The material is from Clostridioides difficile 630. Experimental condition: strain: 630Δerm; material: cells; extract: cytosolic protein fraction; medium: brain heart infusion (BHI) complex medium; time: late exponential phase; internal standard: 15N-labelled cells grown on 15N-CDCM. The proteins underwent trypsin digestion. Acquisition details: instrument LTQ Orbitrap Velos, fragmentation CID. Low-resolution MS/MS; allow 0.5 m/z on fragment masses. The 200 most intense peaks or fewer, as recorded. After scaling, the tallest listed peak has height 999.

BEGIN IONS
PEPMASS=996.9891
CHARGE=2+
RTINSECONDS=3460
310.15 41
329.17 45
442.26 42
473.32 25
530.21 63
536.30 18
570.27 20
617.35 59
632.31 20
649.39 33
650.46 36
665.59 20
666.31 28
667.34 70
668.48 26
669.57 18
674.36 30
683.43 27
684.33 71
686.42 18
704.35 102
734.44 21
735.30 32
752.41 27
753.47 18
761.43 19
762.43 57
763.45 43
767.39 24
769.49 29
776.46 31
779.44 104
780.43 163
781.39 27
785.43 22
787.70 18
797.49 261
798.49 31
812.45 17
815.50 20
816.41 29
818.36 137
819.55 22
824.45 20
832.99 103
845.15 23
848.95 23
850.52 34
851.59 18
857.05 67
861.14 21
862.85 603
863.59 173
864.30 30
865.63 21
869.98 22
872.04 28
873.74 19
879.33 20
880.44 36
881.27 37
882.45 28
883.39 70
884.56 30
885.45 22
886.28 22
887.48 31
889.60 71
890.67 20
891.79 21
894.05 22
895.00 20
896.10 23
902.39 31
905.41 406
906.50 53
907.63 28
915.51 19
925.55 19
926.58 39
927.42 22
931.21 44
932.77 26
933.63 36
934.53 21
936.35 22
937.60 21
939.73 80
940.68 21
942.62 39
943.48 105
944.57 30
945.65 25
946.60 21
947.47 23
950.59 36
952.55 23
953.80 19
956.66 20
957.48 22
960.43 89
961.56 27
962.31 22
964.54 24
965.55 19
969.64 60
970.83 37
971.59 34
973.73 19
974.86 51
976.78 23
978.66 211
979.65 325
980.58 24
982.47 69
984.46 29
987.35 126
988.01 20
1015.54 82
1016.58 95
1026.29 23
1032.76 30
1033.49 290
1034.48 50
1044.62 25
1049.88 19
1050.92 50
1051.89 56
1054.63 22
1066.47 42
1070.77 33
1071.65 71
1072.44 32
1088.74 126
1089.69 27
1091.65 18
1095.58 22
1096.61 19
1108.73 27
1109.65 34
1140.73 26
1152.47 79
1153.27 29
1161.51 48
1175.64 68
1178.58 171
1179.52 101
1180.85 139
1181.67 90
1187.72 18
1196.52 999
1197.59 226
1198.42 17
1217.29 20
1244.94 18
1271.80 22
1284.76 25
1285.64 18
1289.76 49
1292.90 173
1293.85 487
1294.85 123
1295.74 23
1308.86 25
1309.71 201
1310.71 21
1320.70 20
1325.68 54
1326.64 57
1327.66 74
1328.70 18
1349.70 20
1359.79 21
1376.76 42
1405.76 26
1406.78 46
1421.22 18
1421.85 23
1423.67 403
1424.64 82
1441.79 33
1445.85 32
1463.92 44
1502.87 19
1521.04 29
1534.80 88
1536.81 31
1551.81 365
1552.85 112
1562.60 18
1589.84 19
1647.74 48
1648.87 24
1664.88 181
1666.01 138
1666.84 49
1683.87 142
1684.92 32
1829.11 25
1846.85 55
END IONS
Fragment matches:
310.15 y2
329.17 b3
442.26 b4
473.32 y3
530.21 y4
570.27 b5
617.35 y5
666.31 b6-H2O
667.34 b6-NH3
668.48 b6-NH3 M+1
684.33 b6
704.35 y6
769.49 a7
779.44 b7-H2O
780.43 b7-NH3
781.39 b7-NH3 M+1
797.49 b7
798.49 b7 M+1
818.36 y7
819.55 y7 M+1
832.99 y14++
887.48 y8-H2O
905.41 y8
906.50 y8 M+1
942.62 b8-H2O
943.48 b8-NH3
944.57 b8-NH3 M+1
960.43 b8
961.56 b8 M+1
1015.54 y9-H2O
1033.49 y9
1034.48 y9 M+1
1071.65 b9-NH3
1088.74 b9
1089.69 b9 M+1
1175.64 b10
1178.58 y10-H2O
1196.52 y10
1197.59 y10 M+1
1289.76 b11
1309.71 y11
1310.71 y11 M+1
1359.79 b12-NH3
1376.76 b12
1405.76 y12-H2O
1423.67 y12
1424.64 y12 M+1
1534.80 y13-NH3
1551.81 y13
1552.85 y13 M+1
1664.88 y14
1666.01 y14 M+1
1683.87 b15
1684.92 b15 M+1
1846.85 b16
Top hit: NTIIQNIYQSNSSGYYK
Certainty: 99%
PTMs: none
Error: +2.4 ppm
Intensity explained: 49%
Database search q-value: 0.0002
From protein: Rna-binding protein (CD630_13110, W8W0T8)
Protein positions: 194-210
Organism: Clostridioides difficile
Precursor neutral mass: 1991.964 Da
Order taken from the database: N1-I3